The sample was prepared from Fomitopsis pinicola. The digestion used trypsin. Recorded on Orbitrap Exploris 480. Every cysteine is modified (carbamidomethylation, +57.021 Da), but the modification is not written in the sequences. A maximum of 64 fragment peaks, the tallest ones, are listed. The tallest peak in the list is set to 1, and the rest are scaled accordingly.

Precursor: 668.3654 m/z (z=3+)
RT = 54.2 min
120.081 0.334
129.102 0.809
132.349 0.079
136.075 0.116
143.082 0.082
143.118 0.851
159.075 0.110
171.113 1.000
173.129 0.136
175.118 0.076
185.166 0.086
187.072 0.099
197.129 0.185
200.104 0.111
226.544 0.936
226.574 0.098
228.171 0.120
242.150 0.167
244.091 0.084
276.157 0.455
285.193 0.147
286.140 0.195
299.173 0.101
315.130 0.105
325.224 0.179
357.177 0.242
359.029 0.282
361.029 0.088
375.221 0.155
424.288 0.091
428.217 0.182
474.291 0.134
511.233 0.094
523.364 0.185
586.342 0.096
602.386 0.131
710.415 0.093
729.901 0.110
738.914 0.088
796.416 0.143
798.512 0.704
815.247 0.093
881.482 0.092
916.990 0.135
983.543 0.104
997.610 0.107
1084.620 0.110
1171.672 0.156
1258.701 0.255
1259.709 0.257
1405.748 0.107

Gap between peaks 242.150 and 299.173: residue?
Delta = 57.023; match: glycine (G) (residue mass 57.021).

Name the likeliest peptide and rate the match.
#1 VAAGLDAFSSSAQPVKVVKE: 0.99

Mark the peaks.
276.16 -> y2, 375.22 -> y3, 474.29 -> y4, 602.39 -> y5, 798.51 -> y7, 997.61 -> y9, 1084.62 -> y10, 1171.67 -> y11, 586.34 -> y11++, 1258.70 -> y12, 1405.75 -> y13, 738.91 -> y14++, 796.42 -> y15++, 881.48 -> y17++, 916.99 -> y18++, 171.11 -> b2, 242.15 -> b3, 299.17 -> b4, 729.90 -> y14-H2O++, 143.12 -> a2, 143.08 -> int(AA), 159.08 -> int(SA), 187.07 -> int(DA), 197.13 -> int(PV), 200.10 -> int(AQ), 228.17 -> int(VK), 286.14 -> int(GLD), 325.22 -> int(PVK), 357.18 -> int(AGLD), 523.36 -> int(PVKVV), 120.08 -> F immonium, 1259.71 -> y12 isotope

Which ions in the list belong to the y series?
y2, y3, y4, y5, y7, y9, y10, y11, y12, y13, y14, y15, y17 and y18.

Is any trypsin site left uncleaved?
The peptide has 2, after K16 and K19.

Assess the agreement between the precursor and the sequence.
The calculated m/z comes out at 668.3651, for an error of +0.4 ppm.